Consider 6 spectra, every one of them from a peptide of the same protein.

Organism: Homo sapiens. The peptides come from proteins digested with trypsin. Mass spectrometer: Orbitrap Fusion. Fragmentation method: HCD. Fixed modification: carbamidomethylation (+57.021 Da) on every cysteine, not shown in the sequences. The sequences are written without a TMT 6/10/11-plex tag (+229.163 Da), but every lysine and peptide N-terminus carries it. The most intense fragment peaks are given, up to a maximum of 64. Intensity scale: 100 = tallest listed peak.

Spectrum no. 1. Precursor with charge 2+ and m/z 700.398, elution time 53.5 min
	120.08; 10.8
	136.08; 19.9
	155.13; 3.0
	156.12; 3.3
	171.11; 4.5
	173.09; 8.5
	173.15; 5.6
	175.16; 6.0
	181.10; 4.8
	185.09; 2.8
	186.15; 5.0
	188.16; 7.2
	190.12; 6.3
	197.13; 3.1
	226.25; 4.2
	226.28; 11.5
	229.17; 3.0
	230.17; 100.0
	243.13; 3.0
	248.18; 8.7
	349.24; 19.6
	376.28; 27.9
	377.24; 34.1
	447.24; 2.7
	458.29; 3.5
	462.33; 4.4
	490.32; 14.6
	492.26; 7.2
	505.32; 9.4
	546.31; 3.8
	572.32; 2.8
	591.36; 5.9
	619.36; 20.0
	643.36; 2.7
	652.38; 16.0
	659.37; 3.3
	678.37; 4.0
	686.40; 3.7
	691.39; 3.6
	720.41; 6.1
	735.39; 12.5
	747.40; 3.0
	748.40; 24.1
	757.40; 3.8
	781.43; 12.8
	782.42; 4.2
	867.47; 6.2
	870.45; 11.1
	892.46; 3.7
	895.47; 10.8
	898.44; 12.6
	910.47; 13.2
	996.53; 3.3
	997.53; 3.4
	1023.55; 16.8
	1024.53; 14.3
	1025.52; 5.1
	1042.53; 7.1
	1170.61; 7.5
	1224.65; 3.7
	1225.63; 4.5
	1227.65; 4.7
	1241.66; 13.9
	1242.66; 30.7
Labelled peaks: {"y1": 376.28, "y2": 505.32, "y3": 652.38, "y4": 781.43, "y5": 910.47, "y6": 1023.55, "b1": 377.24, "b2": 490.32, "b3": 619.36, "b4": 748.40, "b5": 895.47, "y5-H2O": 892.46, "a1": 349.24, "a2": 462.33, "parent-H2O^2": 691.39, "F immonium": 120.08, "tag ion": 230.17}
Call: FLEEFEK
Posterior probability: 0.99

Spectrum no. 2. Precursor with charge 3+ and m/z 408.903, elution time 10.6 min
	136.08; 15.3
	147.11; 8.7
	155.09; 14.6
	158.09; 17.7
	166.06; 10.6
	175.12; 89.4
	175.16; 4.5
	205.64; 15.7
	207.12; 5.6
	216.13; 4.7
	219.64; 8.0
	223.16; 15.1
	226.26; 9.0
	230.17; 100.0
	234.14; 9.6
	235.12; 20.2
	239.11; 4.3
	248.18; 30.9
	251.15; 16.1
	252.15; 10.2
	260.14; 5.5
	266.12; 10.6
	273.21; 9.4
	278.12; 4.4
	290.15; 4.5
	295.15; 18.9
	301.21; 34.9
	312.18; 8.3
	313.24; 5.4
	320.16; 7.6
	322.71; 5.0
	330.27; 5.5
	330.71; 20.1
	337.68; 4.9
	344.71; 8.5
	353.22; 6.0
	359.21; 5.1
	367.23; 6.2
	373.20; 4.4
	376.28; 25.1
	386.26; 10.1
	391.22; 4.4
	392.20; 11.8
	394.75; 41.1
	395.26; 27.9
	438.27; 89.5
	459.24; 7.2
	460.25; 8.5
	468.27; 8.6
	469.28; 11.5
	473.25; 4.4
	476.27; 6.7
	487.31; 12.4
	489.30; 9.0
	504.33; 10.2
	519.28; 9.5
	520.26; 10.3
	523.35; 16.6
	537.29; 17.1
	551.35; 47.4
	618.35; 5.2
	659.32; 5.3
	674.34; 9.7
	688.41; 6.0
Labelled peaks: {"y1": 175.12, "y2": 312.18, "y4": 537.29, "y5": 674.34, "y5^2": 337.68, "b1": 301.21, "b2": 438.27, "b2^2": 219.64, "b3": 551.35, "b4": 688.41, "b4^2": 344.71, "y1-NH3": 158.09, "y2-NH3": 295.15, "y3-H2O": 391.22, "y3-NH3": 392.20, "y4-H2O": 519.28, "y4-NH3": 520.26, "a1": 273.21, "a3": 523.35, "internal-PH-CO": 207.12, "internal-HL-CO": 223.16, "internal-PH": 235.12, "internal-HL": 251.15, "internal-HQ": 266.12, "tag ion": 230.17}
Call: AHLHQPHR
Posterior probability: 0.99

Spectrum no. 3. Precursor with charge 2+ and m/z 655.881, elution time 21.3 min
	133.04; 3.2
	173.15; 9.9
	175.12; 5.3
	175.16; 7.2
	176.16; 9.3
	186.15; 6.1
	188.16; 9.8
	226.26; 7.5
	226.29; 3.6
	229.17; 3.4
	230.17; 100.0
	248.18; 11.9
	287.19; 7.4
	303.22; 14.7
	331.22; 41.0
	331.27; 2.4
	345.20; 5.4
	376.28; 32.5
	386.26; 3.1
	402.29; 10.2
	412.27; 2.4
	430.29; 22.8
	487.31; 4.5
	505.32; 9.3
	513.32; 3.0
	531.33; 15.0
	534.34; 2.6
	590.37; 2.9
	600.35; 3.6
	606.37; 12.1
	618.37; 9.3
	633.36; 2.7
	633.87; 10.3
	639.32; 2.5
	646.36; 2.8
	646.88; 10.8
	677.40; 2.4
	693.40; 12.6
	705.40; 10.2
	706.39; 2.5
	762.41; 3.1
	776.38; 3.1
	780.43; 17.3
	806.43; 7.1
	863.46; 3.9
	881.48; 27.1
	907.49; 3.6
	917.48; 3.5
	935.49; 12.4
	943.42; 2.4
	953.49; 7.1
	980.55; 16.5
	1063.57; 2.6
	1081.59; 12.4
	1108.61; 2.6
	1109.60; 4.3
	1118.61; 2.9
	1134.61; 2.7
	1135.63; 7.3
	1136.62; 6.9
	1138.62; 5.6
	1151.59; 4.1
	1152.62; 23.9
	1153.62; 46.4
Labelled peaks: {"y1": 376.28, "y2": 505.32, "y3": 606.37, "y4": 693.40, "y5": 780.43, "y6": 881.48, "y7": 980.55, "b1": 331.22, "b2": 430.29, "b3": 531.33, "b4": 618.37, "b5": 705.40, "b7": 935.49, "y2-H2O": 487.31, "y5-H2O": 762.41, "y6-H2O": 863.46, "b2-H2O": 412.27, "b3-H2O": 513.32, "b4-H2O": 600.35, "b7-H2O": 917.48, "a1": 303.22, "a2": 402.29, "a4": 590.37, "a5": 677.40, "a7": 907.49, "parent-H2O^2": 646.88, "tag ion": 230.17}
Call: TVTSSTEK
Posterior probability: 0.99

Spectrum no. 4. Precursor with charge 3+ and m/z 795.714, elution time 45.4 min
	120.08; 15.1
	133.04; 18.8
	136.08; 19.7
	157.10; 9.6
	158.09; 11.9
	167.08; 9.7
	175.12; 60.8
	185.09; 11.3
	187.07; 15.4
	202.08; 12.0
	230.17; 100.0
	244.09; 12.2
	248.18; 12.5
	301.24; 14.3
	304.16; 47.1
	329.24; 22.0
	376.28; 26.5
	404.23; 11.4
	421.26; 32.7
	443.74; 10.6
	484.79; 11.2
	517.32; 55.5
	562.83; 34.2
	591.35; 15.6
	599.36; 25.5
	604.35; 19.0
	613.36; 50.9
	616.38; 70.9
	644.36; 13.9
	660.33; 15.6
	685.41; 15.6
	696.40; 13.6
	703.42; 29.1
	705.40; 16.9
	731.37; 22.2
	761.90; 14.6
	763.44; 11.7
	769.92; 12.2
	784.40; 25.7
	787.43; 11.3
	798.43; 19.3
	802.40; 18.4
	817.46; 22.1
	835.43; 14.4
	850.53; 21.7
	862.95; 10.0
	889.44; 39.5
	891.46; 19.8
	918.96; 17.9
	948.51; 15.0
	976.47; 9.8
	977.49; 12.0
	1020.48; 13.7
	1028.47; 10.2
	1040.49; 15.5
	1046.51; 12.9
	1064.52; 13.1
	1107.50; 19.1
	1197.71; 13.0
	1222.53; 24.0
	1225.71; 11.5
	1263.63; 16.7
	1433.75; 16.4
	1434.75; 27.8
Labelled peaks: {"y1": 175.12, "y2": 304.16, "y5": 660.33, "y6": 731.37, "y7": 802.40, "y8": 889.44, "y9": 1020.48, "y10": 1107.50, "y11": 1222.53, "b2": 404.23, "b3": 517.32, "b4": 616.38, "b5": 703.42, "b6": 817.46, "b7": 977.49, "b8": 1064.52, "y1-NH3": 158.09, "y7-H2O": 784.40, "b5-H2O": 685.41, "b8-H2O": 1046.51, "C(cam) immonium": 133.04, "tag ion": 230.17}
Call: SSIVSNCSVDSMSAALQDER
Posterior probability: 0.99

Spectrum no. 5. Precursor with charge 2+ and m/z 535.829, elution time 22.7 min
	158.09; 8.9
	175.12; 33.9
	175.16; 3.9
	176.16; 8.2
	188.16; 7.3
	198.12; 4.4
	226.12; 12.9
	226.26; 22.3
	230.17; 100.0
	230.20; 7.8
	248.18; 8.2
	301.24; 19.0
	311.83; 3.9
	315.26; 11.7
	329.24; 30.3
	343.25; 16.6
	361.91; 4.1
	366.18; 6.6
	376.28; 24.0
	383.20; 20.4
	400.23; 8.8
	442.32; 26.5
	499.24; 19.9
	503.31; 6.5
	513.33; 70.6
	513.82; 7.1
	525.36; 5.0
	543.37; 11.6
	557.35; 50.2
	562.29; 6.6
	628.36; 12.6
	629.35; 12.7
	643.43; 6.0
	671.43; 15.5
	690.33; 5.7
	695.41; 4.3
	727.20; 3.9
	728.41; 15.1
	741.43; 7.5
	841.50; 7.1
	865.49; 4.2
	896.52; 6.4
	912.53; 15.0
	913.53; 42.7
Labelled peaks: {"y1": 175.12, "y3": 400.23, "y5": 629.35, "y6": 728.41, "b1": 343.25, "b2": 442.32, "b3": 543.37, "b4": 671.43, "b6": 896.52, "y1-NH3": 158.09, "y3-NH3": 383.20, "b3-H2O": 525.36, "a1": 315.26, "a4": 643.43, "tag ion": 230.17}
Call: IVTQPQR
Posterior probability: 0.90

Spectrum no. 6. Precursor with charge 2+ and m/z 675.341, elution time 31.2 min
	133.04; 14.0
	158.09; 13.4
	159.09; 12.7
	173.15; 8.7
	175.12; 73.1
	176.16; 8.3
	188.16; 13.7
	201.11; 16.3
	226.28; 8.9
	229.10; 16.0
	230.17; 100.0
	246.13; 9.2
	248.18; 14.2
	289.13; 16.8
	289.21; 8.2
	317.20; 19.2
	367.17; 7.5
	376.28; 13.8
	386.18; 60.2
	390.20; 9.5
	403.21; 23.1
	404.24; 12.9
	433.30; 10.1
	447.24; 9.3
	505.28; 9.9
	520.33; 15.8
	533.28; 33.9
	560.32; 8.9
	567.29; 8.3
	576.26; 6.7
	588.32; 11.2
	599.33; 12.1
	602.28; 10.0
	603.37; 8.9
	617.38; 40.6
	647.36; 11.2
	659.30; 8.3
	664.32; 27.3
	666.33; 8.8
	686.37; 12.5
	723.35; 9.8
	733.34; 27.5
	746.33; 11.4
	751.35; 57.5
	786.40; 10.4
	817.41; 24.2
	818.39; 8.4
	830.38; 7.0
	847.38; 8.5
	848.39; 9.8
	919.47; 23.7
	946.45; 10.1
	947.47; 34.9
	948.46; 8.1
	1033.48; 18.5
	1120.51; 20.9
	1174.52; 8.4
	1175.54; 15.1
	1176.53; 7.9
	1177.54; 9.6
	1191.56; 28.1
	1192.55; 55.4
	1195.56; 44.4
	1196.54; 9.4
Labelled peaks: {"y1": 175.12, "y3": 403.21, "y5": 599.33, "y6": 686.37, "y7": 817.41, "y8": 946.45, "y9": 1033.48, "b1": 317.20, "b2": 404.24, "b3": 533.28, "b4": 664.32, "b5": 751.35, "b7": 947.47, "y1-NH3": 158.09, "y2-NH3": 289.13, "y3-NH3": 386.18, "b5-H2O": 733.34, "a1": 289.21, "a3": 505.28, "a5": 723.35, "a7": 919.47, "parent-H2O^2": 666.33, "internal-PM-CO": 201.11, "internal-PM": 229.10, "tag ion": 230.17}
Call: SSEMSPVPMR
Posterior probability: 0.99

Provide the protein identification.
Rap guanine nucleotide exchange factor 6 (RAPGEF6, Q8TEU7).